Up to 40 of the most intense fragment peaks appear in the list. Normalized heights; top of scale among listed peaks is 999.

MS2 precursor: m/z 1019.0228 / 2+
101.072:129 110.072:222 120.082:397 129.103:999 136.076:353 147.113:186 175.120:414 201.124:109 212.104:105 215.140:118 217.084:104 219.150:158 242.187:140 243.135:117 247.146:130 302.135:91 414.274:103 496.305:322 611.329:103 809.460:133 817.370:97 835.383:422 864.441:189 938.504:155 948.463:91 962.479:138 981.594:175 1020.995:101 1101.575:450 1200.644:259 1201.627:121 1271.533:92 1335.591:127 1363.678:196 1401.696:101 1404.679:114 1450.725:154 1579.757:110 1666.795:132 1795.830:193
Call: IKESESYVYEVVDALHR
Match confidence: confident
Close rivals: n/a
Monoisotopic mass: 2036.0215 Da
Share of listed intensity explained: 46%
Cleavages seen: 13 of 16
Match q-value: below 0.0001
Protein match: Vacuolar transporter chaperone complex subunit 4 (VTC4, Q59PH5)
Taxon: Candida albicans
Observed mass: 2036.031 Da
Annotation: 110.072 immonium H; 136.076 immonium Y; 175.120 y1; 217.084 internal ES; 242.187 b2; 496.305 y4; 611.329 y5; 809.460 y7; 938.504 y8; 962.479 y16++; 1101.575 y9; 1200.644 y10; 1363.678 y11; 1450.725 y12; 1579.757 y13; 1666.795 y14; 1795.830 y15

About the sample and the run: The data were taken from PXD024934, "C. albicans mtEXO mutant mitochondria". organism=Candida albicans. Sample conditions: material: isolated mitochondria; extract: FASP trypsin digest. Protease: trypsin. Run on LTQ Orbitrap Elite, fragmented with HCD.